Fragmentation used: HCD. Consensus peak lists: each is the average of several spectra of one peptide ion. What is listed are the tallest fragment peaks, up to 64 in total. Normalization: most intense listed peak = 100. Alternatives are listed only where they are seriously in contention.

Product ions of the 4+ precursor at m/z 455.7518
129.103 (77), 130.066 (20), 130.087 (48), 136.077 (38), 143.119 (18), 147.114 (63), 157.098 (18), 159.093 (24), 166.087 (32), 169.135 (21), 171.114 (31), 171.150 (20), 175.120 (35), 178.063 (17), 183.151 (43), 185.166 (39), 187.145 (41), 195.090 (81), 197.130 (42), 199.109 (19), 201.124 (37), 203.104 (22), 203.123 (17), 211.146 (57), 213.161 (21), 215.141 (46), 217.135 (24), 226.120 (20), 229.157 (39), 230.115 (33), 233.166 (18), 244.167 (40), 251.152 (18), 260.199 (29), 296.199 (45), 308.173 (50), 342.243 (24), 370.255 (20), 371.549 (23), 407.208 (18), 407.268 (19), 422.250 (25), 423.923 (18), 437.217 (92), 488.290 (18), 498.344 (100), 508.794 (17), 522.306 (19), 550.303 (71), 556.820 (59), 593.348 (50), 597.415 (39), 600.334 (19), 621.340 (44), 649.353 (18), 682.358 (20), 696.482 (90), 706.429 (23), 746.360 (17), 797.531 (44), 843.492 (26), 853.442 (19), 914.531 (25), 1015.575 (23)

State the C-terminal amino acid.
Residue: lysine (K).

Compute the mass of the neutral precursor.
Take the m/z, subtract 1.00728, multiply what remains by 4, and you get 1818.978 Da.

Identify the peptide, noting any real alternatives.
GHIELASPTAHIWFLK, probability 99%

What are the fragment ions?
y1-H2O = 129.103 | y1-NH3 = 130.087 | y1 = 147.114 | immonium W = 159.093 | b2 = 195.090 | y2 = 260.199 | b3 = 308.173 | y9+++ = 371.549 | int PTAH = 407.208 | y3 = 407.268 | y6++ = 422.250 | b4 = 437.217 | a5 = 522.306 | b5 = 550.303 | y9++ = 556.820 | y4 = 593.348 | y10++ = 600.334 | b6 = 621.340 | y5 = 706.429 | y6 = 843.492 | y7 = 914.531 | y8 = 1015.575

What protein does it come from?
DNA-directed RNA polymerase subunit beta' (rpoC, P0A8T7), residues 103 to 118.

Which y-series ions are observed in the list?
y1, y2, y3, y4, y5, y6, y7, y8, y9 and y10.

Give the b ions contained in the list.
b2, b3, b4, b5 and b6.